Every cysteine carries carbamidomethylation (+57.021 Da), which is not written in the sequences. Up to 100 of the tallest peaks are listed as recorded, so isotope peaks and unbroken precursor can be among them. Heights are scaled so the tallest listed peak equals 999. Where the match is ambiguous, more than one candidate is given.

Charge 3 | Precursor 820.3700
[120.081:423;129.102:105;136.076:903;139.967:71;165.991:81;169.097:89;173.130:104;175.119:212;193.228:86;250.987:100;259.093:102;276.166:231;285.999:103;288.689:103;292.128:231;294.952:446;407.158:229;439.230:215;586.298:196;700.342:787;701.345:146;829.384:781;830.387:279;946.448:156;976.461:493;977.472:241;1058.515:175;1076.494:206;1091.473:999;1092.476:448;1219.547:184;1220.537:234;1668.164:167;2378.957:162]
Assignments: 175.12 y1, 276.17 y2, 439.23 y3, 586.30 y4, 700.34 y5, 829.38 y6, 976.46 y7, 1091.47 y8, 259.09 b2, 1058.52 b9-H2O, 120.08 Imm-F, 136.08 Imm-Y, 701.35 y5 iso1, 830.39 y6 iso1, 977.47 y7 iso1, 1092.48 y8 iso1
Proposed peptide: EEQKDFVSLYQ(deam)DFENFYTR (confidence 0.70) or EEQKDFVSLYQDFENFYTR picked at isotope +1 (confidence 0.25) or EEQ(deam)KDFVSLYQDFENFYTR (confidence 0.05)
Taxon: Homo sapiens

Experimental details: The specimen is from Homo sapiens. The sample was digested using trypsin. The experiment used HCD for fragmentation.